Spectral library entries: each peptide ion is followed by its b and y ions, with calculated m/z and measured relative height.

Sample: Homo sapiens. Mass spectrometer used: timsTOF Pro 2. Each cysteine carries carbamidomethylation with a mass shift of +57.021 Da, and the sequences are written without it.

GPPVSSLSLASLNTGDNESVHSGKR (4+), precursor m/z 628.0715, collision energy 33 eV
252.134:49 [b3]
438.235:35 [b5]
447.267:40 [y4]
507.260:50 [y9^2]
525.267:100 [b6]
584.326:49 [y5]
593.284:79 [y11^2]
643.808:18 [y12^2]
683.395:27 [y6]
700.829:65 [y13^2]
725.383:41 [b8]
757.371:37 [y14^2]
770.427:26 [y7]
836.406:61 [y16^2]
838.467:44 [b9]
899.469:28 [y8]
909.504:60 [b10]
996.536:11 [b11]
1013.512:27 [y9]
1080.038:54 [y21^2]
1128.539:34 [y10]
1185.561:37 [y11]
1400.651:8 [y13]

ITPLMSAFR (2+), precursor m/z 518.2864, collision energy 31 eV
215.139:22 [b2]
322.187:15 [y2]
393.224:21 [y3]
480.257:42 [y4]
611.297:100 [y5]
724.381:55 [y6]
821.434:92 [y7]
922.482:13 [y8]

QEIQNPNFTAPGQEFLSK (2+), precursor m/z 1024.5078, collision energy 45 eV
371.193:100 [b3]
499.251:91 [b4]
613.294:56 [b5]
808.420:42 [y7]
905.473:69 [y8]
971.458:63 [b8]
976.510:57 [y9]
1077.557:93 [y10]
1435.722:34 [y13]
1549.765:88 [y14]

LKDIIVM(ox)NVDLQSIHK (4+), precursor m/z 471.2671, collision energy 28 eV
242.186:47 [b2]
284.172:43 [y2]
357.213:34 [b3]
363.219:52 [y6^2]
397.256:44 [y3]
470.267:3 [y8^2]
470.297:50 [b4]
472.268:38 [b8^2]
484.288:24 [y4]
583.381:100 [b5]
612.346:45 [y5]
682.450:36 [b6]
725.430:60 [y6]
840.457:41 [y7]
939.526:26 [y8]
1053.569:19 [y9]

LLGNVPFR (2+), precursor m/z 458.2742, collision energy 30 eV
284.197:25 [b3]
497.308:32 [b5]
518.309:31 [y4]
632.352:43 [y5]
689.373:100 [y6]
802.457:57 [y7]

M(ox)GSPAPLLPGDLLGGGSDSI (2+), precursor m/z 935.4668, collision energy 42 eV
292.096:64 [b3]
334.161:60 [y3]
460.186:47 [b5]
478.214:51 [y5]
535.236:53 [y6]
592.257:100 [y7]
670.323:48 [b7]
705.341:62 [y8]
783.407:74 [b8]
818.425:50 [y9]
937.481:74 [b10]
1052.508:13 [b11]
1087.527:56 [y12]
1165.592:40 [b12]
1278.676:10 [b13]
1410.747:28 [y15]
1651.800:25 [b18]

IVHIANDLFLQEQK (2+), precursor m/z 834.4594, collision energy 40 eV
350.219:89 [b3]
463.303:100 [b4]
532.273:86 [y4]
534.340:52 [b5]
1023.562:56 [b9]
1134.579:97 [y9]
1264.705:67 [b11]

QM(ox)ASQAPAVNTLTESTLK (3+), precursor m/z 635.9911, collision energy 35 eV
260.197:55 [y2]
276.101:72 [b2]
347.138:93 [b3]
434.170:51 [b4]
448.277:100 [y4]
562.229:85 [b5]
577.319:39 [y5]
633.266:78 [b6]
637.354:16 [y12^2]
678.367:61 [y6]
730.319:50 [b7]
791.451:60 [y7]
801.356:72 [b8]
892.499:53 [y8]
900.424:31 [b9]
1006.542:66 [y9]
1105.610:37 [y10]
1176.647:36 [y11]
1273.700:23 [y12]

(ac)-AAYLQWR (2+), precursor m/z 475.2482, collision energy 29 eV
348.155:43 [b3]
361.198:59 [y2]
461.239:19 [b4]
489.257:67 [y3]
602.341:100 [y4]
765.404:44 [y5]
836.441:28 [y6]

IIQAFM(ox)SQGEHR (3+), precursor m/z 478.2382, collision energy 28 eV
312.178:49 [y2]
355.234:49 [b3]
430.688:84 [y7^2]
441.220:47 [y3]
498.242:59 [y4]
504.222:49 [y8^2]
539.740:67 [y9^2]
603.770:70 [y10^2]
626.300:100 [y5]
660.312:62 [y11^2]
713.333:47 [y6]
860.368:35 [y7]
1007.436:20 [y8]
1078.474:43 [y9]

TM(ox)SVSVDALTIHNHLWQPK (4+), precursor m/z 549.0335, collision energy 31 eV
244.166:95 [y2]
249.090:67 [b2]
336.122:91 [b3]
372.224:59 [y3]
404.727:30 [y6^2]
435.191:51 [b4]
522.223:100 [b5]
530.278:64 [y8^2]
558.303:62 [y4]
586.820:84 [y9^2]
621.291:63 [b6]
637.344:99 [y10^2]
671.388:34 [y5]
693.886:95 [y11^2]
729.404:90 [y12^2]
736.318:45 [b7]
808.446:65 [y6]
836.452:82 [y14^2]
879.968:55 [y15^2]
922.489:16 [y7]
929.502:80 [y16^2]
1059.548:12 [y8]